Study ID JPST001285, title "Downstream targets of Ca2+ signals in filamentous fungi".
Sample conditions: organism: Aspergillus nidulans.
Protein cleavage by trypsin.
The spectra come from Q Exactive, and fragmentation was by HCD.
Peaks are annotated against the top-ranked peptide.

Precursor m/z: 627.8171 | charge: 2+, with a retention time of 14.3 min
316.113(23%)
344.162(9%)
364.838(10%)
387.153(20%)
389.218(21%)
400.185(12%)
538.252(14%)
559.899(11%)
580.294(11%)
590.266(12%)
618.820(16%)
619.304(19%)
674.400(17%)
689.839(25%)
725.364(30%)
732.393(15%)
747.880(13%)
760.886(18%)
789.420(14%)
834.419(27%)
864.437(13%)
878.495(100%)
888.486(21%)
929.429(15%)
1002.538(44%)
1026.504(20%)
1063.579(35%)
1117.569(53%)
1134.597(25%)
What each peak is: {"y5": 674.400, "y6 +D": 789.420, "y7 +V": 888.486, "y8 +N": 1002.538, "y9 +D": 1117.569, "p-H2O^2": 618.820, "p-NH3^2": 619.304}
Best match: HDNVDLC(cam)IIR (confidence 0.99)
Elemental formula: C52H87N17O17S; Theoretical neutral mass: 1253.6187 Da; Intensity explained: 28%; Bonds covered: 5 of 9; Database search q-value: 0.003; Precursor neutral mass: 1253.620 Da; Residues whose order the peaks leave open: L6-R10